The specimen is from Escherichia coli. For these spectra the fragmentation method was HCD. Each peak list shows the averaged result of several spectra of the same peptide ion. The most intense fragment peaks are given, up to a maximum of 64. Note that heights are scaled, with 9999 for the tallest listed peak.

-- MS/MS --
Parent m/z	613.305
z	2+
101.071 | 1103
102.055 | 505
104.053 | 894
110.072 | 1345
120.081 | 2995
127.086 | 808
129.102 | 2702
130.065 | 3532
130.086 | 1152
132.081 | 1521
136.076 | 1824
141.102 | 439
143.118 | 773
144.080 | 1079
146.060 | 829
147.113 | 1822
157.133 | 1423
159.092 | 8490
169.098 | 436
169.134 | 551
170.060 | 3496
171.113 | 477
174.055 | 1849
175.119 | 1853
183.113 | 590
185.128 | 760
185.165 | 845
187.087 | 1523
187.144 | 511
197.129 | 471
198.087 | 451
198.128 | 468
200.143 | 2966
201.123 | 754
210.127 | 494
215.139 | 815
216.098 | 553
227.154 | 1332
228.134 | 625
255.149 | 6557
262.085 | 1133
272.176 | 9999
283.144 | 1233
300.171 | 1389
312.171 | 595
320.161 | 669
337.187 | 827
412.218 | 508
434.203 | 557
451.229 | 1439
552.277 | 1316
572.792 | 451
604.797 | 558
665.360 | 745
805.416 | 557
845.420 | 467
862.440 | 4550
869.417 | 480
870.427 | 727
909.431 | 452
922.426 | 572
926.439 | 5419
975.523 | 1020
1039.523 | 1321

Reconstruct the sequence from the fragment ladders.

The precursor sits at m/z 613.305 with charge 2+, so the neutral mass is 1224.595 Da.

Beginning at water plus a proton (19.018), read the y ions from the C-terminus:
y1 147.113: +128.095 = K
y2 337.187: +190.074 = W(+3.99)
y3 451.229: +114.042 = N
y4 552.277: +101.048 = T
y5 665.360: +113.083 = L/I
y7 869.417: +204.057 = a gap (could be C + T, or G + M(+15.99), in either order)
y8 926.439: +57.022 = G
y9 1039.523: +113.084 = L/I
What remains between the final y ion and the whole peptide (MH+)? 186.08 = W

Putting the steps together: WLG[gap 204.057]LTNW[Trp->Kynurenin]K. This is not a full sequence. Leu and Ile weigh the same, so both are written L.

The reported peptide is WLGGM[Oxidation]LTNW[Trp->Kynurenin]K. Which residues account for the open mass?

204.057: GM[Oxidation], 204.057 by calculation
Whole peptide: calculated 1224.596 Da, measured 1224.595.

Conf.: 0.99
Fragment ions:
mz,ion
104.05,imm M
129.10,y1-18
130.09,y1-17
147.11,y1
159.09,imm W
228.13,internal-LGG
262.09,internal-GGM[Oxidation]
272.18,a2
300.17,b2
320.16,y2-17
337.19,y2
434.20,y3-17
451.23,y3
552.28,y4
604.80,precursor-17^2
665.36,y5
805.42,y7-64
862.44,y8-64
869.42,y7
926.44,y8
975.52,y9-64
1039.52,y9